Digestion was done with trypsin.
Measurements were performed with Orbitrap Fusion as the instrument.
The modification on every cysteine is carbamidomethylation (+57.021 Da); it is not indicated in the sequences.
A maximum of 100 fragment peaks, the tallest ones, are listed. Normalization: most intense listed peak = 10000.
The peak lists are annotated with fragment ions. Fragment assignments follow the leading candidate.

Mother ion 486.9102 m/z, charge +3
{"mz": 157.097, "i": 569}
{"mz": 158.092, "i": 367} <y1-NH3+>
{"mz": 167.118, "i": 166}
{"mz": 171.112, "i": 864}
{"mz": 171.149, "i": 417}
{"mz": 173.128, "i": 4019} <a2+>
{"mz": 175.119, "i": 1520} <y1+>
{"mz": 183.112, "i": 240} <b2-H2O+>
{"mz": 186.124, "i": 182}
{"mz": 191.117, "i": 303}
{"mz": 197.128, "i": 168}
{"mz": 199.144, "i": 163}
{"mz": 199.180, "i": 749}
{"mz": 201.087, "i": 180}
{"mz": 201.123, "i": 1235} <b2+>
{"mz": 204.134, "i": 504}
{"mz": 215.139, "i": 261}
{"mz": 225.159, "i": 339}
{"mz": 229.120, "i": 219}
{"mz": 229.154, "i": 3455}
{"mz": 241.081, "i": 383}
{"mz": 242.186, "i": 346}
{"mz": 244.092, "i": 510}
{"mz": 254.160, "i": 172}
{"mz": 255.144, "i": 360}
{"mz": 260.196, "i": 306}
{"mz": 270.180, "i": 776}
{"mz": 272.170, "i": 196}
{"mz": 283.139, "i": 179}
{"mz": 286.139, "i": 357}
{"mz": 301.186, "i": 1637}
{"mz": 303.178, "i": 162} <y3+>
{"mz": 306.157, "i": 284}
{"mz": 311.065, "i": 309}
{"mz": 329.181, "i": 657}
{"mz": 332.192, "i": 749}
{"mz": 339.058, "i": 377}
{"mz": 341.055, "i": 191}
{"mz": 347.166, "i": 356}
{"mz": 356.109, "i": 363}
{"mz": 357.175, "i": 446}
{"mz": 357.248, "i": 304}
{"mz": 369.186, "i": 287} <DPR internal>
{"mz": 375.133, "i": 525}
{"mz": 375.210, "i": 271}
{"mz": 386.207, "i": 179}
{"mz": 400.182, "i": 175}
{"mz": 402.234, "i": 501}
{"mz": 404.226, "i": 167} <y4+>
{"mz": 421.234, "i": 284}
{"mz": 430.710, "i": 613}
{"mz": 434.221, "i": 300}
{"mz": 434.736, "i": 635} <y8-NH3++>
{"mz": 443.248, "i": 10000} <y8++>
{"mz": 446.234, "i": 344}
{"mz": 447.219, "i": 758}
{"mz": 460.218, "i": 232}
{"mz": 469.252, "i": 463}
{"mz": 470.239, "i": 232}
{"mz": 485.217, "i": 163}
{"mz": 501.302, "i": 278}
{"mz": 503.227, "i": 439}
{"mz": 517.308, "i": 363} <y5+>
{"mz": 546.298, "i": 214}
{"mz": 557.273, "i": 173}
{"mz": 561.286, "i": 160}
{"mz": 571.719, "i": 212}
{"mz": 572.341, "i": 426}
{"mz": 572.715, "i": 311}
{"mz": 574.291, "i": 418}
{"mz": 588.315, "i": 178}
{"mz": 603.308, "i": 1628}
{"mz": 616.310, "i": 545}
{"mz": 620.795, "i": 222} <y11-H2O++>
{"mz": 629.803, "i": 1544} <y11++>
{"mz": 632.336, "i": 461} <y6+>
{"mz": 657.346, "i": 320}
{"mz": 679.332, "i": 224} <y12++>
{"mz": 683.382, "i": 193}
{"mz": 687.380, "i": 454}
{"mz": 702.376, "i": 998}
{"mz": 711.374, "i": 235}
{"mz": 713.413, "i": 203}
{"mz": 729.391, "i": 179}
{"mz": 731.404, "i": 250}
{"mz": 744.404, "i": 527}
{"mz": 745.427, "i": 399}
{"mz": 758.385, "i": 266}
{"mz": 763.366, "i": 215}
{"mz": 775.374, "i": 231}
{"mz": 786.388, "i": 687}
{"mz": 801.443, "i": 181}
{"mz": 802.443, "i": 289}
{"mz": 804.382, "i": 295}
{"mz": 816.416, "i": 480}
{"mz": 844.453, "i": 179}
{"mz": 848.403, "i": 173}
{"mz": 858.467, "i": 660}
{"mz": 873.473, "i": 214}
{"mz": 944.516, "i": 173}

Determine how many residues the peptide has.
It contains 13 residues.

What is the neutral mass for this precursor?
That works out to 1457.709 Da: (m/z − 1.00728) × 3.

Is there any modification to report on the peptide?
No reportable modification.

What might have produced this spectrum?
TVEEDPRDLTGAR
Reliability: almost certain
Likely interfering peptide: GVELQVGDR, 2+, precursor 486.76. Ions: b2+ 157.097, b3+ 286.139, y3+ 347.166, y4+ 446.234, y5+ 574.291, y6+ 687.380, y7+ 816.416